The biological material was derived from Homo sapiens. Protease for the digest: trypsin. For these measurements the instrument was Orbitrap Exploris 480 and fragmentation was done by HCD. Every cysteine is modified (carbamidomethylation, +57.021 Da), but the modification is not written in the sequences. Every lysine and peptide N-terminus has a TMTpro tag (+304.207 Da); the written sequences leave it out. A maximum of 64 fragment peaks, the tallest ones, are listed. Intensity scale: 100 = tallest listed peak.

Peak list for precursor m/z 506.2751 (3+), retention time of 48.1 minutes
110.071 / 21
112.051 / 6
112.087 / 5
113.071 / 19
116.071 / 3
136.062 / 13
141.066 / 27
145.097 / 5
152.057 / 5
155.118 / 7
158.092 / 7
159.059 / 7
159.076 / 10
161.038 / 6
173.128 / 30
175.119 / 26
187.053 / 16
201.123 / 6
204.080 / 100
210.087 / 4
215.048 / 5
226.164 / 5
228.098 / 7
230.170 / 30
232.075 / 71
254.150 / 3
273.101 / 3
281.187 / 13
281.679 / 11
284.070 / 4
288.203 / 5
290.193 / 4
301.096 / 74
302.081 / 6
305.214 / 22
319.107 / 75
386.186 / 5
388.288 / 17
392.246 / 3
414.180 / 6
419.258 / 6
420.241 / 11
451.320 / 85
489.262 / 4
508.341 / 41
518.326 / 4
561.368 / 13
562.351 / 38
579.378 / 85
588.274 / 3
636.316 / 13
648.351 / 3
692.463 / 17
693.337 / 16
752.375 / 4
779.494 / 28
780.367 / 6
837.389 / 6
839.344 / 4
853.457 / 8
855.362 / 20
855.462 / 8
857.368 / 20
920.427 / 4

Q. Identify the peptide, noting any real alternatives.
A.
1. DSEGSGTAGK (firm, 99%)

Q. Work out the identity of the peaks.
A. 226.164 -> y1++, 281.679 -> y3-NH3++, 290.193 -> y3++, 305.214 -> whole tag, 392.246 -> a1, 420.241 -> b1, 451.320 -> y1, 489.262 -> b2-H2O, 508.341 -> y2, 561.368 -> y3-H2O, 562.351 -> y3-NH3, 579.378 -> y3, 636.316 -> b3, 693.337 -> b4, 752.375 -> a5, 780.367 -> b5, 837.389 -> b6, 920.427 -> b7-H2O